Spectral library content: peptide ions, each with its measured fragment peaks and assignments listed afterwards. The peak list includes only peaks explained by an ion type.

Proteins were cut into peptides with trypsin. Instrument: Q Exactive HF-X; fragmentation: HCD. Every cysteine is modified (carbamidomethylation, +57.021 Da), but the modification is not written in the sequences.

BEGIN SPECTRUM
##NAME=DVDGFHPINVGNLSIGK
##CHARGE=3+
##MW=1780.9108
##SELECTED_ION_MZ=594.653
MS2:
110.0732/169 "imm. H"
120.0827/103 "imm. F"
129.1043/67 "y(1)-H2O"
147.1148/57 "y(1)"
186.1264/37 "y(2)-H2O"
187.1104/999 "a(2)"
204.1369/152 "y(2)"
215.1063/150 "b(2)"
317.2239/55 "y(3)"
342.1597/43 "GFH internal"
404.2577/58 "y(4)"
457.1889/119 "DGFH internal"
624.8681/39 "y(12)++"
688.4086/86 "y(7)"
726.9117/74 "y(14)++"
784.4261/231 "y(15)++"
901.5230/34 "y(9)"
1111.6633/193 "y(11)"
END SPECTRUM
Posterior probability: 99%